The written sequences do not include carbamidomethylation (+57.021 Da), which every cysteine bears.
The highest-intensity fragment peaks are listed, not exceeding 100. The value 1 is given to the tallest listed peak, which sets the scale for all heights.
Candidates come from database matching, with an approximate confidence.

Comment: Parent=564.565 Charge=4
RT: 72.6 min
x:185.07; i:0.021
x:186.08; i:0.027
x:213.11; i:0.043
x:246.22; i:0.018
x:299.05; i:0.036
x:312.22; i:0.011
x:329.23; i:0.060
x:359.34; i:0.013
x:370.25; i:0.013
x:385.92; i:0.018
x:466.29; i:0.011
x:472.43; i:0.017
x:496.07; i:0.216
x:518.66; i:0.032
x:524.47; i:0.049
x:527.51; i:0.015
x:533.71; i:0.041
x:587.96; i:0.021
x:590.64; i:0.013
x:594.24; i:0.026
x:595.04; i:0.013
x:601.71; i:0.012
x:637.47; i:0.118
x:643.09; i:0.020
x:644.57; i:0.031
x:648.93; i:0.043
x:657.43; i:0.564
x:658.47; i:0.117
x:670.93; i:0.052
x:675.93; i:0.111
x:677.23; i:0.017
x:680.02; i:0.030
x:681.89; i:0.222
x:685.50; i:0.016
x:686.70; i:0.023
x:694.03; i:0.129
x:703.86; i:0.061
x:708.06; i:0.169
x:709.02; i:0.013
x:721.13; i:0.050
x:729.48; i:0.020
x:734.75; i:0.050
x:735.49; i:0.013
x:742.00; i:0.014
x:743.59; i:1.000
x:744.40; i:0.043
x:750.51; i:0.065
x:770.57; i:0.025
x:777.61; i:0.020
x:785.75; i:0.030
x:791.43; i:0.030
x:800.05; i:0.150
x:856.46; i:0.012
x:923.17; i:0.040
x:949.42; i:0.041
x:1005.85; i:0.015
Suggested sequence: LVVVDCESERLNAILGQIVK
Match confidence: very strong, 99%
Mods: only the fixed ones | Explained intensity: 64% | Backbone bonds with an ion: 8 of 19 | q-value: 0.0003 | Measured neutral mass: 2254.231 Da | Order not shown by the fragments: L1-V2, D5-C6, S8-R10, L11-N12, L15-K20
Ions assigned:
m/z 743.59: b13++
m/z 657.43: y6+
m/z 681.89: y18+++
m/z 708.06: b12++
m/z 800.05: b14++
m/z 658.47: y6+ iso1
m/z 675.93: y18-H2O+++
m/z 329.23: y6++
m/z 721.13: y13++
m/z 213.11: b2+
m/z 923.17: y16++
m/z 785.75: y14++
m/z 594.24: b10++
m/z 770.57: y7+
m/z 185.07: a2+

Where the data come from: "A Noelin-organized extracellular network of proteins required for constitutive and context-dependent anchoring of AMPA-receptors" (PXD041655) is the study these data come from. Species listed for the study: Mus musculus and Rattus norvegicus. Brain membranes solubilized in ComplexioLyte buffers, immunoprecipitated, run briefly on SDS-PAGE, silver-stained lanes cut into 2-3 sections, in-gel trypsin digestion; nanoLC C18 acetic acid/acetonitrile gradient, Orbitrap Elite positive mode, top-10 CID. Peptides were generated by digestion with trypsin. Which fragmentation method? CID. Expect fragment mass errors of up to 0.5 m/z.